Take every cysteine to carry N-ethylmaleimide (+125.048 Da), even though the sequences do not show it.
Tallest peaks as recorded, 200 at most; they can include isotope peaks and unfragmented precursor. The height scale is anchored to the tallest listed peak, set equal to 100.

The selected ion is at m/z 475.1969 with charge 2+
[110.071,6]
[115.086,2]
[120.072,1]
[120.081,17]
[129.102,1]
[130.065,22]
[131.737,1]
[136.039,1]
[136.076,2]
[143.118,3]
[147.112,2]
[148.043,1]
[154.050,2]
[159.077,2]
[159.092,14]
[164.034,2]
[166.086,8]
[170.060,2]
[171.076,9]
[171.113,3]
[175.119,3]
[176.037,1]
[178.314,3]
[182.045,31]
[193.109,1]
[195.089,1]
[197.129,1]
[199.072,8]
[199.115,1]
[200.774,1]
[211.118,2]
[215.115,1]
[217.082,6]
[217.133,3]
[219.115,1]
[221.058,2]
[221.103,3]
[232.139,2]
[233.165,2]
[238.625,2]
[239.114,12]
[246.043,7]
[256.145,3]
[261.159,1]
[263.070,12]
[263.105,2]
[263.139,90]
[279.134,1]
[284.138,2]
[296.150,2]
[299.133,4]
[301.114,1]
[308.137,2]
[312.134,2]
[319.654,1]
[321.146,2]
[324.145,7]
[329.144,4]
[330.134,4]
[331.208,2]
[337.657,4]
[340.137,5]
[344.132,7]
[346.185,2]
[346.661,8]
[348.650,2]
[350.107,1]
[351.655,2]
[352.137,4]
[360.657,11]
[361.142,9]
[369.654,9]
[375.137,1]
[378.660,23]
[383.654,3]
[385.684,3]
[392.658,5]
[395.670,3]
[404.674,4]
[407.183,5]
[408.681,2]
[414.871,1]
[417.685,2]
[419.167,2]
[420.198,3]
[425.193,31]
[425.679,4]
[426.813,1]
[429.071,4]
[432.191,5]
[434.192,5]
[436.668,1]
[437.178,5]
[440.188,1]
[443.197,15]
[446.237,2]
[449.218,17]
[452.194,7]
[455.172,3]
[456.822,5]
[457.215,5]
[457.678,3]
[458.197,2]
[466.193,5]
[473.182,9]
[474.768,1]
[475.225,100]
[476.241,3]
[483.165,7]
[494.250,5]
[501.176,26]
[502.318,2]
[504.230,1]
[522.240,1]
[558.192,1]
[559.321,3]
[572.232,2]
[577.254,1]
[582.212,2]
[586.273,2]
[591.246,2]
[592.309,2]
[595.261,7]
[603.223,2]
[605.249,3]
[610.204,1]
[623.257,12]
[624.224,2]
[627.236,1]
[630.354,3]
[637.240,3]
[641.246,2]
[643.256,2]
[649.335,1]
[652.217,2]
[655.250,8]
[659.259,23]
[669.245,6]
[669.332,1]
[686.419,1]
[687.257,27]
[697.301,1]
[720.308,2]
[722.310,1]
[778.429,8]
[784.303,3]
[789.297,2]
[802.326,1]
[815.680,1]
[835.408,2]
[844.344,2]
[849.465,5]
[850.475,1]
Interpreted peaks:
166.09  y1 +F
263.14  y2 +P
449.22  y3 +W
586.27  y4 +H
417.69  y6^2 +M[Oxidation]T
263.07  b2 +DM[Oxidation]
501.18  b4 +TH
687.26  b5 +W
344.13  b5^2
784.30  b6 +P
392.66  b6^2
385.68  y6-CH4SO^2
408.68  y6-H2O^2
199.07  b2-CH4SO
437.18  b4-CH4SO
483.17  b4-H2O
623.26  b5-CH4SO
669.25  b5-H2O
720.31  b6-CH4SO
383.65  b6-H2O^2
473.18  a4
659.26  a5
443.20  precursor-CH4SO^2
466.19  precursor-H2O^2
407.18  int(THW-H2O)
425.19  int(THW)
572.23  int(M[Oxidation]THW)
110.07  H immonium
120.08  F immonium
159.09  W immonium
Best match: DM[Oxidation]THWPF
Reliability: very high
Precursor error: -0.8 ppm
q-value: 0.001
Precursor neutral mass: 948.379 Da
Cleavage: one end was not made by the enzyme

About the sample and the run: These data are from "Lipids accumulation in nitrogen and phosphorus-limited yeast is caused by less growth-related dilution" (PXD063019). Organisms in this study: Yarrowia lipolytica and Rhodotorula toruloides. Sample details: strain: IFO0880; material: cells; method: label-free data-dependent acquisition, Orbitrap Fusion Lumos. The sample was digested using trypsin. The spectra were recorded with HCD fragmentation.